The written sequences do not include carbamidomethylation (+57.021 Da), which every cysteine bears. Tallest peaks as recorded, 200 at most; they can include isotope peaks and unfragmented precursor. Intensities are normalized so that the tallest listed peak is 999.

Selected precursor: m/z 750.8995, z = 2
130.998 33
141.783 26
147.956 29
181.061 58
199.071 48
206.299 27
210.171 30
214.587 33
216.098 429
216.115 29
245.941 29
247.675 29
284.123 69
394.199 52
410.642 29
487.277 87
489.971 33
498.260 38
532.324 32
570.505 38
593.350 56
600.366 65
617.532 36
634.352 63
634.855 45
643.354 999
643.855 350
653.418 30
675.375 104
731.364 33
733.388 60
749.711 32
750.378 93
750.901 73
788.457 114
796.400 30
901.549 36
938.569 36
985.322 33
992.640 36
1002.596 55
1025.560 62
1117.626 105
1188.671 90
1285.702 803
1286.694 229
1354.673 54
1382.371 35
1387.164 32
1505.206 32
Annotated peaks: 199.071 [b2-NH3] | 216.098 [b2] | 634.352 [y11-H2O²⁺] | 634.855 [y11-H2O²⁺ isotope] | 643.354 [y11²⁺] | 643.855 [y11²⁺ isotope] | 675.375 [y5] | 750.901 [parent²⁺] | 788.457 [y6] | 1285.702 [y11] | 1286.694 [y11 isotope]
Top hit: SQAESLPIVSNKK(succ)
Conf.: 50%
Observed mass: 1499.784 Da

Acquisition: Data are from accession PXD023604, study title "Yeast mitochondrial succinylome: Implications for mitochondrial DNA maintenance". The analysed material came from Saccharomyces cerevisiae. Sample conditions: material: mitochondria (mitoplasts); genotype: wild type; extract: anti-succinyllysine enrichment. The peptides result from digestion with trypsin. Acquisition: HCD on LTQ Orbitrap Elite.